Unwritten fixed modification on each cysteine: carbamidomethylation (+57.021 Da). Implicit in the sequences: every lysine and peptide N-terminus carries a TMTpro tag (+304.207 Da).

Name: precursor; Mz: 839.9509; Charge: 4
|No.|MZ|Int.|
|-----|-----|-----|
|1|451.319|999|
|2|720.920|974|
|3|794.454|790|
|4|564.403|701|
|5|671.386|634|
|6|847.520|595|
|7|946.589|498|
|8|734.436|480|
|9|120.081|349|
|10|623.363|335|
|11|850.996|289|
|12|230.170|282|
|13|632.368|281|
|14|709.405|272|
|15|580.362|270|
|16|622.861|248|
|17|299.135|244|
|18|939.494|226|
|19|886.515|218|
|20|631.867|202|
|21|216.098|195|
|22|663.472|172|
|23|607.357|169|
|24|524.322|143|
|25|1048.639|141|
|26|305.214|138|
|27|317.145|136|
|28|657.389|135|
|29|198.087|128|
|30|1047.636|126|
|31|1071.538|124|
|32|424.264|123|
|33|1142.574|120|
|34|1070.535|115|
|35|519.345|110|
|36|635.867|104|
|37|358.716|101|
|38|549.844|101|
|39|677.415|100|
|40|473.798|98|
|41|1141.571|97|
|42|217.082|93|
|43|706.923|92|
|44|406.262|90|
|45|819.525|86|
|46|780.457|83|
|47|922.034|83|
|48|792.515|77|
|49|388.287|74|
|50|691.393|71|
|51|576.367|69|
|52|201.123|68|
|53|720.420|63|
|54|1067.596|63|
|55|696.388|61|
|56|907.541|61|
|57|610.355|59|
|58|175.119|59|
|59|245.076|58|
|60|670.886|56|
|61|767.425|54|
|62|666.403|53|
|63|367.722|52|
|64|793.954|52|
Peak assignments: 451.319 (y1+), 564.403 (y2+), 663.472 (y3+), 792.515 (y4+), 907.541 (y5+), 549.844 (b4++), 607.357 (b5++), 635.867 (b6++), 671.386 (b7++), 720.920 (b8++), 794.454 (b9++), 850.996 (b10++), 886.515 (b11++), 922.034 (b12++), 217.082 (internal-DT), 245.076 (internal-DE), 120.081 (immonium F), 305.214 (intact tag)
Sequence: VKFDDGAVFLAACSSGDTDEVLK (confidence 99%)
PTMs: only the fixed ones
Calculated mass: 3355.7791 Da
Precursor error: -1.4 ppm
Share of listed intensity explained: 46%
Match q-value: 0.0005
Organism: Homo sapiens
Neutral mass: 3355.774 Da

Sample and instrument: In terms of species, the sample is from Homo sapiens. The protease used was trypsin. Instrument: Orbitrap Exploris 480, HCD.